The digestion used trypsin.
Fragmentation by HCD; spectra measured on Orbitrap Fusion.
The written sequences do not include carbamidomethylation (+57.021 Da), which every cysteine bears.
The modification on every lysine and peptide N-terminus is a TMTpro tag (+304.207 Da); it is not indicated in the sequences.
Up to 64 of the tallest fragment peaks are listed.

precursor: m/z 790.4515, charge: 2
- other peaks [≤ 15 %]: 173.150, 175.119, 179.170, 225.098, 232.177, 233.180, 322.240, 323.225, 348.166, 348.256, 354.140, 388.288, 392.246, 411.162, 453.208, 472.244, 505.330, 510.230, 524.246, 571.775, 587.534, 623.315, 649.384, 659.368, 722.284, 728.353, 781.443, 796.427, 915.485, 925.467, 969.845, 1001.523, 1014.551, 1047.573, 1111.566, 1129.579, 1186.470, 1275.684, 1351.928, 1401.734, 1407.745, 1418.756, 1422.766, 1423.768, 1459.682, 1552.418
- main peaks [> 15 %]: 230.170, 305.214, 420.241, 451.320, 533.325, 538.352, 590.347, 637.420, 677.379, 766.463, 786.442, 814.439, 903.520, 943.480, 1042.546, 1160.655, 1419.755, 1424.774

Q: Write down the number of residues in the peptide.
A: Peptide length = 9 residues.

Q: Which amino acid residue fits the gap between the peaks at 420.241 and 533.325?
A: Gap: 113.084 | Match: leucine or isoleucine (L/I) | Residue mass: 113.084

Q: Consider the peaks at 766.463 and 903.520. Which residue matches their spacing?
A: Observed difference: 137.057. Matching residue: histidine (H). Residue mass: 137.059.

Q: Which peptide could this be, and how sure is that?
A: DLGSHEVSK
Probability correct: 99%

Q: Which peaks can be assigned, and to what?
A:
225.098,internal SH
305.214,whole tag
354.140,internal SHE
392.246,a(1)+
411.162,internal GSHE
420.241,b(1)+
451.320,y(1)+
453.208,internal SHEV
472.244,b(6)++
505.330,a(2)+
533.325,b(2)+
538.352,y(2)+
590.347,b(3)+
637.420,y(3)+
649.384,a(4)+
659.368,b(4)-H2O+
677.379,b(4)+
766.463,y(4)+
781.443,precursor-H2O++
786.442,a(5)+
796.427,b(5)-H2O+
814.439,b(5)+
903.520,y(5)+
915.485,a(6)+
925.467,b(6)-H2O+
943.480,b(6)+
1014.551,a(7)+
1042.546,b(7)+
1047.573,y(7)+
1111.566,b(8)-H2O+
1129.579,b(8)+
1160.655,y(8)+